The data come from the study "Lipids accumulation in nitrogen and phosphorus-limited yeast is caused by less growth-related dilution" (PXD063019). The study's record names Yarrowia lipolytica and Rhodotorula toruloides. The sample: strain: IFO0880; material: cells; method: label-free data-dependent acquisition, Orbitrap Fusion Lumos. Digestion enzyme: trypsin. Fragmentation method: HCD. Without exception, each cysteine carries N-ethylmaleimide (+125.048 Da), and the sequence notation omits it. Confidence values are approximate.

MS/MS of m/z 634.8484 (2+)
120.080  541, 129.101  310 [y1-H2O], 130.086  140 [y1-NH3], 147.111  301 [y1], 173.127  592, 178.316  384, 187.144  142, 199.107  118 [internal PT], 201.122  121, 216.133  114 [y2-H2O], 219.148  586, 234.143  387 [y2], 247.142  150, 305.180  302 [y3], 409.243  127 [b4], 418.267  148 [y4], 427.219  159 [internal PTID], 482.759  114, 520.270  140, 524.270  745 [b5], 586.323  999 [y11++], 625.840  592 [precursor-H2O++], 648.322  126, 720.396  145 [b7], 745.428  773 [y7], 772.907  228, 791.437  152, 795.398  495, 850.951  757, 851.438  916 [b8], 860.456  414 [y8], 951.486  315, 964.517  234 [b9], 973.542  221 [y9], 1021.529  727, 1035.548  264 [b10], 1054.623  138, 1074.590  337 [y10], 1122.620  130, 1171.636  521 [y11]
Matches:
#1 PPTIDPVMLASK	very strong
Molecular formula: C57H97N13O17S; Precursor error: -1.9 ppm; Intensity explained: 59%; Protein match: NADH dehydrogenase [ubiquinone] 1 alpha subcomplex subunit (FGENESH: predicted gene_6.369, A0A0K3CK36); Protein's organism: Rhodotorula toruloides; Precursor neutral mass: 1267.682 Da; Termini: one end was not made by the enzyme; Residues whose order the peaks leave open: P6-V7